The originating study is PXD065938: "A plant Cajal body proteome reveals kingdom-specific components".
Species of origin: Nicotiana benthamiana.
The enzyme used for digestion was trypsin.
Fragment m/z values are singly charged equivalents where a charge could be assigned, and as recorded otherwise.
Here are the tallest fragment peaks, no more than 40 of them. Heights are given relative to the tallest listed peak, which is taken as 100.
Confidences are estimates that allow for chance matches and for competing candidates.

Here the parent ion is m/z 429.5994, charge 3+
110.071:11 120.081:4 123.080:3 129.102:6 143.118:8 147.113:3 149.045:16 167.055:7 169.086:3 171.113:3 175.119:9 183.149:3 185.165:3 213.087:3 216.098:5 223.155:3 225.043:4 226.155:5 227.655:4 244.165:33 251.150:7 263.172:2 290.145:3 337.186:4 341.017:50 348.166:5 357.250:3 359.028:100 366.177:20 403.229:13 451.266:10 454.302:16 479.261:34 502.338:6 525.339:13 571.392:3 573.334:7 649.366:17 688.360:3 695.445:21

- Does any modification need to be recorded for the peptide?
  No, none.

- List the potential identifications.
  HLDIIGIAPLPK
Reliability: near certain

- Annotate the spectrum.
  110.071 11 Imm-H
120.081 4 n/a
123.080 3 n/a
129.102 6 y1-H2O
143.118 8 int(IG-CO)
147.113 3 y1
149.045 16 n/a
167.055 7 n/a
169.086 3 n/a
171.113 3 int(IG)
175.119 9 n/a
183.149 3 n/a
185.165 3 n/a
213.087 3 n/a
216.098 5 n/a
223.155 3 a2
225.043 4 n/a
226.155 5 y2-H2O
227.655 4 y4 2+
244.165 33 y2
251.150 7 b2
263.172 2 y5 2+
290.145 3 n/a
337.186 4 n/a
341.017 50 n/a
348.166 5 b3-H2O
357.250 3 y3
359.028 100 n/a
366.177 20 b3
403.229 13 n/a
451.266 10 a4
454.302 16 y4
479.261 34 b4
502.338 6 n/a
525.339 13 y5
571.392 3 n/a
573.334 7 n/a
649.366 17 b6
688.360 3 n/a
695.445 21 y7

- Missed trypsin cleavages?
  None present.